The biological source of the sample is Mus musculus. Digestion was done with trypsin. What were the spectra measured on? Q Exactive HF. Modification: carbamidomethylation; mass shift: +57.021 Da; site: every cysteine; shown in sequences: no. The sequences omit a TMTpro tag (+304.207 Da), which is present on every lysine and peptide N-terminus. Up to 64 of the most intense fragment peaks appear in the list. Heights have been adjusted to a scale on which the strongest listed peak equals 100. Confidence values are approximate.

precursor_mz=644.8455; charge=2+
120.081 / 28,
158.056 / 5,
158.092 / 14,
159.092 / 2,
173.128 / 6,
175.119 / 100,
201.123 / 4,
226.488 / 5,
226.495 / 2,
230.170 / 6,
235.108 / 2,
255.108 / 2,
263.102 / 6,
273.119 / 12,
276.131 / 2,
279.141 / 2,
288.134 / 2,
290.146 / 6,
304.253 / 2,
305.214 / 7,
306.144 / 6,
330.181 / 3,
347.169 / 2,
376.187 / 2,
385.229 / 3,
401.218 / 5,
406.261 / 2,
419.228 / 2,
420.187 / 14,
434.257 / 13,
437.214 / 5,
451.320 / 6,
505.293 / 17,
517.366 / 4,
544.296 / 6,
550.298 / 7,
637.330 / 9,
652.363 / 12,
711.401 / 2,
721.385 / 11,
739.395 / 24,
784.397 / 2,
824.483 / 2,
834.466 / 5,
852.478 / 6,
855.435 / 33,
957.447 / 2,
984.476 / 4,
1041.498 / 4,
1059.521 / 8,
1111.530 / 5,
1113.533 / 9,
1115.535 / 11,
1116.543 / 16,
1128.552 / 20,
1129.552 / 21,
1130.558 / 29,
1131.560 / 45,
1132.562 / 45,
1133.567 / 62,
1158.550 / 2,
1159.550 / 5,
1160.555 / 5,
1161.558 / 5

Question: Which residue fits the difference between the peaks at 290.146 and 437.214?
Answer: That is a gap of 147.068, so it matches phenylalanine (F) (residue mass 147.068).

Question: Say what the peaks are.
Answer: y(1)+ = 175.119, y(2)+ = 290.146, y(3)+ = 437.214, y(4)+ = 550.298, y(5)+ = 637.330, y(6)+ = 784.397, y(7)+ = 855.435, b(1)+ = 434.257, b(2)+ = 505.293, b(3)+ = 652.363, b(4)+ = 739.395, b(5)+ = 852.478, y(1)-NH3+ = 158.092, y(2)-NH3+ = 273.119, y(3)-NH3+ = 420.187, b(4)-H2O+ = 721.385, b(5)-H2O+ = 834.466, a(1)+ = 406.261, a(4)+ = 711.401, a(5)+ = 824.483, SL-CO internal = 173.128, SL internal = 201.123, FS internal = 235.108, FD internal = 263.102, AFS-H2O internal = 288.134, AFS internal = 306.144, LFD internal = 376.187, AFSL internal = 419.228, F immonium = 120.081, whole tag = 305.214

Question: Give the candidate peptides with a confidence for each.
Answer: {"EAFSLFDR": "almost certain, 99%"}